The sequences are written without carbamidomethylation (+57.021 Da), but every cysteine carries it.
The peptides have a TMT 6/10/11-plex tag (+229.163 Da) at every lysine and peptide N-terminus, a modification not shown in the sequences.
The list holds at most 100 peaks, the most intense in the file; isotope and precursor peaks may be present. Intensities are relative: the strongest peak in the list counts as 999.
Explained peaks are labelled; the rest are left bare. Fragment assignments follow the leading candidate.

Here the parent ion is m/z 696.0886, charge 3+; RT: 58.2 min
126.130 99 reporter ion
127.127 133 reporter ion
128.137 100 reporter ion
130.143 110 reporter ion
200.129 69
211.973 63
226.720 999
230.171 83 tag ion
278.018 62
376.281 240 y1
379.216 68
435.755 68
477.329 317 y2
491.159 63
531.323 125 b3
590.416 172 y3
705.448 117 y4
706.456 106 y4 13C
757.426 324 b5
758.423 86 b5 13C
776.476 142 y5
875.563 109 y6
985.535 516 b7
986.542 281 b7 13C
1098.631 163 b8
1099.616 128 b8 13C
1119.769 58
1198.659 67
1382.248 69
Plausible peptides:
#1 MLGPEIDLIVADITK [0.99]
Modified residues: only the fixed ones; Formula: C89[13C]8H166N18[15N]2O27S; Matched intensity: 68%; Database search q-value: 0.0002; Precursor neutral mass: 2085.244 Da

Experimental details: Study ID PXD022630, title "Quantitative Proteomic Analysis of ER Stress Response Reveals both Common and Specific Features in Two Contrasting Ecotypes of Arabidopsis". The sample is from Arabidopsis thaliana. Whole 9-day-old seedlings treated 12 h with 5 µg/mL tunicamycin or untreated; urea lysis, TCA precipitation, trypsin digestion, TMT labelling, high-pH reverse-phase fractionation, nanoLC-MS/MS on Q Exactive Plus. Experimental condition: material: whole seedlings. Digestion protease: trypsin. The peptide ions were fragmented by HCD.